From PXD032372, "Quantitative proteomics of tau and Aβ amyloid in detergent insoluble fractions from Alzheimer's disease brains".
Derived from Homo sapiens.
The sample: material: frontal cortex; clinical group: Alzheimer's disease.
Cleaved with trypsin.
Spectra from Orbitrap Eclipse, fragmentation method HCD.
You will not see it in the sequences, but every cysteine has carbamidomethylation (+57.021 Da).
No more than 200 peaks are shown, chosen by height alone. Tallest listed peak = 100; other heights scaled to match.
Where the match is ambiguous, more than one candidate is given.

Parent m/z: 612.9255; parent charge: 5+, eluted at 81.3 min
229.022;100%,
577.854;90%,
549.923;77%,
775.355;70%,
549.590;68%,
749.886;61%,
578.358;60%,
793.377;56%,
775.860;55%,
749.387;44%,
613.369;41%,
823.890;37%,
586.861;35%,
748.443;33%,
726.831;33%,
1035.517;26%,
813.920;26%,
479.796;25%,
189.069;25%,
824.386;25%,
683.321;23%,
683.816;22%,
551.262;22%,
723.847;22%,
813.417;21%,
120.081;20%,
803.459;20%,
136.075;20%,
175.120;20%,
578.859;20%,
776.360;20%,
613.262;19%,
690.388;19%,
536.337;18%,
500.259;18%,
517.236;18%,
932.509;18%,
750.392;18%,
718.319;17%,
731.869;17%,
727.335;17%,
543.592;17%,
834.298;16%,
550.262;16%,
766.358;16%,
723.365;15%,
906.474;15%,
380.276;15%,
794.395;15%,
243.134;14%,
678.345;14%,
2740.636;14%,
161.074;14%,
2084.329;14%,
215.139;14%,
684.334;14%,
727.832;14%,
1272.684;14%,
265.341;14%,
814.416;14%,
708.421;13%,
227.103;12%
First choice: LRVEHLPLLTIEPPSDSSVDLSDRSER
Est. probability: 90%
Modified residues: none | Calculated mass: 3059.5887 Da | Precursor mass error: +0.8 ppm | Bonds covered: 9 of 26 | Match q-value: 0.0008 | Species: Homo sapiens | Residues the ladder does not order: L1-L6, P7-L8, I11-E12, D16-E26
Matched peaks:
y1	175.120
y12++	683.321
y13++	726.831
y14++	775.355
y14+++	517.236
y15++	823.890
y15+++	549.590
b6	748.443
b8++	479.796
b9++	536.337
b10++	586.861
y13-NH3++	718.319
y14-H2O++	766.358
b10-H2O++	577.854
y15+++ isotope	549.923
y15+++ 2nd isotope	550.262
b10-H2O++ isotope	578.358
b10-H2O++ 2nd isotope	578.859
y12++ isotope	683.816
y13++ isotope	727.335
y13++ 2nd isotope	727.832
y14++ isotope	775.860
y14++ 2nd isotope	776.360
y15++ isotope	824.386